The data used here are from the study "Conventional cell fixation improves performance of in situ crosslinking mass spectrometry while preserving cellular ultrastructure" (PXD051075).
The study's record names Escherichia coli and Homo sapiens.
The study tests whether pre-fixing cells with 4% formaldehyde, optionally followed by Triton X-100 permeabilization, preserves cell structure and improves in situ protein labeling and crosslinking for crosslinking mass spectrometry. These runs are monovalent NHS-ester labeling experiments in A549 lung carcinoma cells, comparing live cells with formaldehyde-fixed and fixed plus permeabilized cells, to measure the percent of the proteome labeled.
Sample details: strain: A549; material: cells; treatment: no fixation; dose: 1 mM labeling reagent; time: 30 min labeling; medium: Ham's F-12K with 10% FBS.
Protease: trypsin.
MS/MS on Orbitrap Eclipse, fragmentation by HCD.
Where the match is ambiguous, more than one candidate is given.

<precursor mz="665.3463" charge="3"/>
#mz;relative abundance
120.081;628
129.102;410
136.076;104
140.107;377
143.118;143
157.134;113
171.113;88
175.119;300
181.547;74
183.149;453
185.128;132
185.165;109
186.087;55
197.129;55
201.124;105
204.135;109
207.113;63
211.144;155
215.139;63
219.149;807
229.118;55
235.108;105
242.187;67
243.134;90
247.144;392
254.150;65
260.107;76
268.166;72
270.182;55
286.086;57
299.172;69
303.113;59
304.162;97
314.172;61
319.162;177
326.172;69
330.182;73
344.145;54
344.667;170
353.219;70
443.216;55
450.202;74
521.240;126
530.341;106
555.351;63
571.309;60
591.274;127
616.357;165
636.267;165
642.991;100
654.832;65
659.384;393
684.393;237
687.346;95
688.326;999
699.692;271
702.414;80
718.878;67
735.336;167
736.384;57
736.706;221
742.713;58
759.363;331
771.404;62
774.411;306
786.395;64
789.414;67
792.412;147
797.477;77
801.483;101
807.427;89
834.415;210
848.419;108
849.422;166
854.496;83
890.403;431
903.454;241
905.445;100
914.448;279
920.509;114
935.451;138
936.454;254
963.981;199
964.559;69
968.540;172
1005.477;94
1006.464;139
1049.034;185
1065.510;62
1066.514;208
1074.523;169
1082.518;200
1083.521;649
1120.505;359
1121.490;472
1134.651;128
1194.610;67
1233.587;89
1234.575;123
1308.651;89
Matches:
* IAFSSTSLLK[+56.0262]MAPSAEER (prob. 0.90)
Modified residues: propionylation on K10
Theoretical neutral mass: 1993.0190 Da
Precursor error: -1.0 ppm
Intensity explained: 23%
Bond coverage: 9 of 17
Protein match: Acyl-coenzyme A thioesterase 9, mitochondrial (ACOT9, Q9Y305)
Position in protein: 241-258
Organism: Homo sapiens
Observed mass: 1993.017 Da
Residues whose order the peaks leave open: I1-A2, F3-L8, S14-E16
Peak labels:
- 120.081: immonium F
- 157.134: a2
- 175.119: y1
- 185.128: b2
- 304.162: y2
- 344.667: y6 2+
- 591.274: y5
- 688.326: y6
- 736.384: y13-NH3 2+
- 759.363: y7
- 789.414: b8-H2O
- 807.427: b8
- 890.403: y8
- 920.509: b9
- 1074.523: y9